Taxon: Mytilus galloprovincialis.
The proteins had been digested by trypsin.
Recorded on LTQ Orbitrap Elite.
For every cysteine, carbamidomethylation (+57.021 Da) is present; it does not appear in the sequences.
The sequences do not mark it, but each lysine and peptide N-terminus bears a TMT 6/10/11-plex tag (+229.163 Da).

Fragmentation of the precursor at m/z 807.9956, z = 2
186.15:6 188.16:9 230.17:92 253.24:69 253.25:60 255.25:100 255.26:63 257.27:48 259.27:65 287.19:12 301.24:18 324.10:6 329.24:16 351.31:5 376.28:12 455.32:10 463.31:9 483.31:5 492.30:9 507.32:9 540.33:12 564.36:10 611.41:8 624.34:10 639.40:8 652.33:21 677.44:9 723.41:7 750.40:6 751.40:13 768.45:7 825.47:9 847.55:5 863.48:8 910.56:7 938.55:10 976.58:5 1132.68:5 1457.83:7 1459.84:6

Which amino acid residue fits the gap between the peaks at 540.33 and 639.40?
A residue mass of 99.07, that of valine (V), matches the observed gap of 99.07.

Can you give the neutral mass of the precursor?
Neutral mass: 1613.977 Da; formula: (m/z − 1.00728) × 2.

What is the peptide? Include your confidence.
GPVGVEGLLTSK [very strong]

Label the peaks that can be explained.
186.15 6 n/a
188.16 9 n/a
230.17 92 intact tag
253.24 69 n/a
253.25 60 n/a
255.25 100 n/a
255.26 63 n/a
257.27 48 n/a
259.27 65 n/a
287.19 12 b1
301.24 18 n/a
324.10 6 n/a
329.24 16 n/a
351.31 5 n/a
376.28 12 y1
455.32 10 a3
463.31 9 y2
483.31 5 b3
492.30 9 n/a
507.32 9 n/a
540.33 12 b4
564.36 10 y3
611.41 8 a5
624.34 10 n/a
639.40 8 b5
652.33 21 n/a
677.44 9 y4
723.41 7 n/a
750.40 6 n/a
751.40 13 n/a
768.45 7 b6
825.47 9 b7
847.55 5 y6
863.48 8 n/a
910.56 7 a8
938.55 10 b8
976.58 5 y7
1132.68 5 y9
1457.83 7 n/a
1459.84 6 n/a

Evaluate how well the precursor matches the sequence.
Error in ppm: +0.5 (calculated m/z 807.9952).

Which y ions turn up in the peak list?
y1, y2, y3, y4, y6, y7 and y9.

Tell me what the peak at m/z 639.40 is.
The ion observed at m/z 639.40 is b5. It represents the first 5 residues (GPVGV), charge 1+.

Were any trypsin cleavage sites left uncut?
None.